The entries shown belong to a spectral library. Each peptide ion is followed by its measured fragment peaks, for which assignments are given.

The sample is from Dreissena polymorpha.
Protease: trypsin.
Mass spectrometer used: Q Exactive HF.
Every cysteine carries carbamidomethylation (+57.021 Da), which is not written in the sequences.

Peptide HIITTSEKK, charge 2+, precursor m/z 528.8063
84.081; 18 = immonium K-NH3 / 110.072; 80 = immonium H / 129.102; 55 = y1-H2O / 130.087; 12 = y1-NH3
140.438; 12 / 147.113; 14 = y1 / 159.970; 10 / 213.090; 44
213.117; 16 / 223.156; 100 = a2 / 251.149; 69 = b2 / 257.197; 10 = y2-H2O
275.209; 11 = y2 / 346.224; 9 = b3-H2O / 592.329; 12 = y5 / 693.377; 13 = y6
806.469; 51 = y7
Assignment confidence: 99%

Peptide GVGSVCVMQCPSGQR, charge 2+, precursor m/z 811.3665
120.081; 3 / 126.055; 19 / 129.102; 32 = a2 / 133.043; 10 = immonium C(cam)
136.076; 10 / 138.055; 58 / 144.066; 3 / 145.061; 5 = internal-GS
147.112; 3 / 157.097; 24 = b2 / 159.091; 3 / 168.065; 11
171.112; 3 / 175.119; 24 = y1 / 183.150; 5 / 186.076; 12
199.107; 4 / 204.087; 25 / 209.091; 3 / 214.119; 6 = b3
226.118; 15 / 232.111; 16 = internal-VC-CO / 249.159; 4 / 256.129; 5
260.106; 24 = internal-VC / 268.164; 4 / 280.165; 5 / 283.140; 26 = b4-H2O
301.150; 16 = b4 / 331.869; 4 / 337.187; 6 / 354.212; 12
355.200; 3 / 359.172; 4 = internal-VCV / 360.198; 4 = y3 / 365.184; 5
370.173; 4 = internal-PSGQ / 372.221; 3 / 382.209; 10 = b5-H2O / 435.305; 4
463.298; 3 / 485.220; 4 / 527.255; 14 = y5-NH3 / 532.256; 3
542.238; 5 = b6-H2O / 544.284; 52 = y5 / 546.247; 3 / 687.301; 3
704.316; 48 = y6 / 792.365; 6 / 815.347; 11 = y7-NH3 / 832.372; 50 = y7
963.413; 100 = y8 / 1038.435; 3 / 1045.445; 3 = y9-NH3 / 1062.479; 56 = y9
1091.467; 10 / 1205.475; 11 = y10-NH3 / 1222.510; 96 = y10 / 1321.585; 13 = y11
1322.563; 5 / 1465.633; 6 = y13 / 1466.607; 4
Assignment confidence: 99%

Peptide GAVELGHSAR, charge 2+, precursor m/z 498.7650
70.066; 26 / 72.081; 100 = immonium V / 72.086; 5 / 84.081; 47
86.097; 41 = immonium L/I / 101.071; 8 = a2 / 110.072; 54 = immonium H / 112.087; 6 = immonium R-NH3
129.102; 62 / 130.087; 8 / 136.076; 24 / 147.113; 6
175.119; 31 = y1 / 183.113; 21 / 195.088; 6 = internal-GH / 201.123; 16 = internal-VE-CO
213.953; 28 / 228.134; 34 = b3 / 229.119; 23 = internal-VE / 235.627; 7
264.141; 6 = y5(2+) / 275.106; 6 / 320.677; 15 = y6(2+) / 333.187; 19 = y3
376.195; 18 = b8(2+) / 434.736; 8 = y8(2+) / 470.247; 22 = y4 / 527.269; 80 = y5
640.356; 70 = y6 / 691.307; 6 / 751.385; 7 = b8 / 769.398; 48 = y7
770.389; 6 / 868.472; 6 = y8
Assignment confidence: 99%

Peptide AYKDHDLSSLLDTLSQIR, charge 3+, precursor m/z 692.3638
159.091; 13 / 173.128; 8 = internal-LS-CO / 175.119; 23 = y1 / 183.149; 5
185.164; 5 / 187.144; 10 = internal-TL-CO / 199.070; 3 = internal-DT-H2O / 199.180; 6
201.123; 12 = internal-LS / 207.113; 34 = a2 / 215.139; 4 = internal-TL / 216.097; 8 = internal-SQ
217.081; 5 = internal-DT / 229.118; 7 = internal-DL / 235.107; 8 = b2 / 253.093; 6 = internal-DH
270.144; 7 / 271.176; 7 = y2-NH3 / 288.202; 12 = y2 / 312.155; 6
365.661; 6 = b6(2+) / 368.119; 6 = internal-DHD / 399.692; 7 / 416.261; 9 = y3
422.203; 6 = b7(2+) / 456.233; 7 / 486.264; 6 = y4-NH3 / 491.238; 5
499.752; 6 / 500.233; 12 = b9-H2O(2+) / 503.294; 62 = y4 / 509.236; 9 = b9(2+)
543.267; 5 / 548.274; 3 / 551.778; 7 / 565.776; 7 = b10(2+)
609.300; 5 / 616.377; 32 = y5 / 696.333; 5 / 699.421; 4 = y6-H2O
717.425; 57 = y6 / 730.312; 10 = b6 / 783.363; 8 / 814.440; 17 = y7-H2O
815.427; 8 = y7-NH3 / 832.452; 100 = y7 / 841.417; 6 / 843.398; 13 = b7
878.438; 6 / 896.440; 9 / 927.528; 7 = y8-H2O / 930.433; 5 = b8
931.456; 3 / 942.474; 7 = b17-NH3(2+) / 943.462; 3 / 945.536; 42 = y8
999.443; 10 = b9-H2O / 1017.461; 11 = b9 / 1058.616; 5 = y9 / 1079.532; 5
1112.533; 7 = b10-H2O / 1130.547; 15 = b10 / 1145.660; 5 = y10 / 1216.594; 3
Assignment confidence: 99%

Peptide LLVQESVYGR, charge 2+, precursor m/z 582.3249
84.045; 10 = immonium E-H2O / 84.081; 27 / 86.097; 100 = immonium L/I / 101.071; 8 = immonium Q
102.055; 4 = immonium E / 110.072; 10 / 117.102; 6 / 120.081; 20
127.086; 9 / 129.102; 38 / 130.065; 2 / 130.086; 8
136.075; 18 = immonium Y / 143.117; 2 / 147.113; 12 / 157.096; 2
158.093; 4 = y1-NH3 / 159.091; 8 / 173.128; 2 / 175.119; 17 = y1
183.112; 7 / 185.164; 4 / 187.108; 2 = internal-SV / 187.143; 6
199.180; 62 = a2 / 200.140; 5 = internal-VQ-CO / 201.123; 6 / 211.108; 9
214.474; 4 / 215.138; 3 / 226.118; 2 / 227.175; 49 = b2
228.135; 16 = internal-VQ / 232.140; 6 = y2 / 233.165; 6 / 255.147; 2
258.109; 2 = internal-QE / 269.124; 2 / 272.174; 5 / 286.150; 2
361.246; 2 / 371.191; 2 / 378.177; 6 = y3-NH3 / 395.203; 10 = y3
410.700; 9 = y7-H2O(2+) / 494.270; 6 = y4 / 508.311; 4 / 515.257; 2
579.350; 4 / 692.336; 2 = y6-H2O / 710.345; 31 = y6 / 735.356; 5
739.351; 6 / 764.430; 10 / 775.413; 5 / 820.383; 4
821.379; 13 = y7-NH3 / 835.469; 2 / 838.405; 34 = y7 / 863.423; 4
874.398; 5 / 892.513; 2 / 918.500; 2 / 937.474; 38 = y8
Assignment confidence: 99%

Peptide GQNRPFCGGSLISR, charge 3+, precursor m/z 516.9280
110.072; 31 / 112.087; 9 = immonium R-NH3 / 115.087; 9 / 120.081; 31 = immonium F
129.066; 20 / 129.102; 27 / 130.086; 13 / 133.043; 35 = immonium C(cam)
136.075; 12 / 141.066; 13 / 141.102; 45 / 147.113; 12
152.034; 20 / 157.133; 9 / 158.093; 13 = a2 / 159.092; 9
169.061; 38 = b2-NH3 / 169.096; 17 / 173.129; 9 = internal-SL-CO / 175.119; 47 = y1
186.087; 31 = b2 / 199.180; 9 / 201.124; 13 = internal-SL / 204.134; 5
213.460; 13 / 217.133; 24 / 240.134; 8 / 245.125; 25 = y2-NH3
254.124; 12 / 254.148; 5 / 262.152; 23 = y2 / 271.151; 17 = internal-NR
301.140; 7 / 317.219; 14 / 319.657; 5 / 328.169; 15
336.681; 10 / 372.221; 10 / 375.234; 55 = y3 / 432.724; 10
456.229; 13 = b4 / 481.256; 20 / 488.320; 27 = y4 / 547.280; 5 = y10(2+)
548.233; 10 / 575.351; 25 = y5 / 598.306; 8 / 625.325; 13 = y11(2+)
632.373; 30 = y6 / 645.288; 9 / 647.307; 10 / 655.335; 7
671.380; 9 = y7-H2O / 672.356; 22 = a6 / 673.839; 11 = y12-NH3(2+) / 682.348; 100 = y12(2+)
689.394; 85 = y7 / 700.348; 17 = b6 / 767.394; 7 / 832.398; 9 = y8-NH3
849.425; 28 = y8 / 864.447; 46 / 996.492; 9 = y9 / 1093.543; 22 = y10
Assignment confidence: 99%